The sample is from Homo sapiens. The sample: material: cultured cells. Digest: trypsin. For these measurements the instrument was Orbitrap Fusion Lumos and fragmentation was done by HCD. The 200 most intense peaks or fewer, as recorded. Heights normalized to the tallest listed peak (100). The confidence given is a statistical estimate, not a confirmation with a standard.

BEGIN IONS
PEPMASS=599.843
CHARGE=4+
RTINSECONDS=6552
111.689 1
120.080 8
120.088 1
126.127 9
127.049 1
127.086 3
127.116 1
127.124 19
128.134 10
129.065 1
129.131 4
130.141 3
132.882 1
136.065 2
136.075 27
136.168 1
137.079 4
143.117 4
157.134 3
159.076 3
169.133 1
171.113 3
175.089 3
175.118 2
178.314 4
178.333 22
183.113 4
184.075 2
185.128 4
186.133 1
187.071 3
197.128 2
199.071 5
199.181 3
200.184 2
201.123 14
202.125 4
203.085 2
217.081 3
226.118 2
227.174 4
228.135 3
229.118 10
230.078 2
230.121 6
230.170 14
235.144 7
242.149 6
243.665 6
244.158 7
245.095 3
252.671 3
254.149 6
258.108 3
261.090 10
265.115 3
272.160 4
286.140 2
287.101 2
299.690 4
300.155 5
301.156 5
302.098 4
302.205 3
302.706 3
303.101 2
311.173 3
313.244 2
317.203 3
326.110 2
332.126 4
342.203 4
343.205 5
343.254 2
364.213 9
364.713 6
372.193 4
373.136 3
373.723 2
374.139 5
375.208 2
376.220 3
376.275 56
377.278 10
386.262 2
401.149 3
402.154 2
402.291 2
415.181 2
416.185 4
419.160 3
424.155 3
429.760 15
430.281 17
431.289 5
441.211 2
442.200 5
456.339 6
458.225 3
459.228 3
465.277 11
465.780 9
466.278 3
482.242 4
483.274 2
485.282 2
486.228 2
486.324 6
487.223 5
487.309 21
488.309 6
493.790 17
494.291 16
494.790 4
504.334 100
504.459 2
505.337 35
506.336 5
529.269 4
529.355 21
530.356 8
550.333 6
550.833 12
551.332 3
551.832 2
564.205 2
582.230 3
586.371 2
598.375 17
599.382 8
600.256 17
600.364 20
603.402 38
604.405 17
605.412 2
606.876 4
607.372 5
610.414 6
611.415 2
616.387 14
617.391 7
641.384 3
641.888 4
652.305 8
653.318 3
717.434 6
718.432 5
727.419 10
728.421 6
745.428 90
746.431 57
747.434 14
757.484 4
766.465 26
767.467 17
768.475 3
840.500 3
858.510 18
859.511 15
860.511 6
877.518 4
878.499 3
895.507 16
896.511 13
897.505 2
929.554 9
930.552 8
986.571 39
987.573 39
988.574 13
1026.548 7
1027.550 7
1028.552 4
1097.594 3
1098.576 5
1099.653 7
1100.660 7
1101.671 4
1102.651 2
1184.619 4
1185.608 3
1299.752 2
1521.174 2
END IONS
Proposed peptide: (+229.16)-SIVSELAGLLSAMEYVQK(+229.16) (very strong, 99%)
Formula: C102[13C]8H184N22[15N]2O32S
Calculated mass: 2395.3438 Da
Protein: Signal transducer and activator of transcription 3 (STAT3, P40763)
Organism: Homo sapiens
Precursor neutral mass: 2395.343 Da
Stretches of unproven order: none
Peaks accounted for: 126.127: tag reporter, 127.124: tag reporter, 128.134: tag reporter, 129.065: internal-AG, 129.131: tag reporter, 130.141: tag reporter, 136.075: imm Y, 137.079: imm Y+i, 143.117: internal-GL-CO, 157.134: internal-LA-CO, 159.076: internal-SA, 171.113: internal-GL, 175.089: internal-AM-CO, 183.113: internal-LS-H2O, 185.128: internal-LA, 199.071: internal-SE-H2O, 199.181: internal-LL-CO, 201.123: internal-LS, 202.125: internal-LS+i, 203.085: internal-AM, 217.081: internal-SE, 227.174: internal-LL, 228.135: internal-VQ, 230.170: intact tag, 242.149: internal-LAG, 244.158: y2-NH3^2, 252.671: y2^2, 254.149: internal-LSA-H2O, 261.090: internal-ME, 272.160: internal-LSA, 302.205: y3^2, 317.203: b1, 332.126: internal-AME, 376.275: y1, 377.278: y1+i, 402.291: a2, 419.160: internal-SAME, 424.155: internal-MEY, 430.281: b2, 431.289: b2+i, 486.324: y2-H2O, 487.309: y2-NH3, 488.309: y2-NH3+i, 504.334: y2, 505.337: y2+i, 506.336: y2+2i, 529.355: b3, 530.356: b3+i, 586.371: y3-NH3, 603.402: y3, 604.405: y3+i, 605.412: y3+2i, 616.387: b4, 617.391: b4+i, 717.434: a5, 718.432: a5+i, 727.419: b5-H2O, 728.421: b5-H2O+i, 745.428: b5, 746.431: b5+i, 747.434: b5+2i, 766.465: y4, 767.467: y4+i, 768.475: y4+2i, 840.500: b6-H2O, 858.510: b6, 859.511: b6+i, 860.511: b6+2i, 895.507: y5, 896.511: y5+i, 929.554: b7, 930.552: b7+i, 986.571: b8, 987.573: b8+i, 988.574: b8+2i, 1026.548: y6, 1027.550: y6+i, 1028.552: y6+2i, 1097.594: y7, 1099.653: b9, 1100.660: b9+i, 1101.671: b9+2i, 1184.619: y8